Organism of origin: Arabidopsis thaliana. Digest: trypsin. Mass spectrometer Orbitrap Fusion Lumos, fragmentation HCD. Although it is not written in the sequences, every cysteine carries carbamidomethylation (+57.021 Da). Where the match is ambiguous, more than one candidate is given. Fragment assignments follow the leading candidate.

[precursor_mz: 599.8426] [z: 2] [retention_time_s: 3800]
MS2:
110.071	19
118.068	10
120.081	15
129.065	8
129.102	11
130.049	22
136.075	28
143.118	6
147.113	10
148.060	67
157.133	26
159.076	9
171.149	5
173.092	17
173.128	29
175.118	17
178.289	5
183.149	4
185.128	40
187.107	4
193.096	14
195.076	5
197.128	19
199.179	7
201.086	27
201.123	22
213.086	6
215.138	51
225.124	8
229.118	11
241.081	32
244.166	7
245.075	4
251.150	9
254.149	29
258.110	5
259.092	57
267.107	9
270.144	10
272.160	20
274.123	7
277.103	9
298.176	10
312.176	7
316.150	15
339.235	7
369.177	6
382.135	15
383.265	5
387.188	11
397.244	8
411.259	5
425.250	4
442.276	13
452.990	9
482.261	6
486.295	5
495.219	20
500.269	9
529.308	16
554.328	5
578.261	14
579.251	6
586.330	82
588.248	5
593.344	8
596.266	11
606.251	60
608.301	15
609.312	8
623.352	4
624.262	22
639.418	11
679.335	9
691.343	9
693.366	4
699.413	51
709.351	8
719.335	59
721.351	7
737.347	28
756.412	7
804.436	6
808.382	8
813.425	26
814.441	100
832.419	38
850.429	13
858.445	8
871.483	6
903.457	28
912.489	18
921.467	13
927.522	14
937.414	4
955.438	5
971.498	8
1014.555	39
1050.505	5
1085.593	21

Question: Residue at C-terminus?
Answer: R (arginine).

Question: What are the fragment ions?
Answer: 175.118 y1 +R; 442.276 y4 +PAV; 529.308 y5 +S; 586.330 y6 +G; 699.413 y7 +I; 814.441 y8 +D; 927.522 y9 +I; 1014.555 y10 +S; 1085.593 y11 +A; 185.128 b2 +IA; 272.160 b3 +S; 500.269 b5 +ID; 425.250 y4-NH3; 254.149 b3-H2O; 482.261 b5-H2O; 157.133 a2; 244.166 a3; 316.150 internal SID; 387.188 internal ASID

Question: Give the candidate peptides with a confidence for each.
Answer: IASIDIGSPAVR (99%)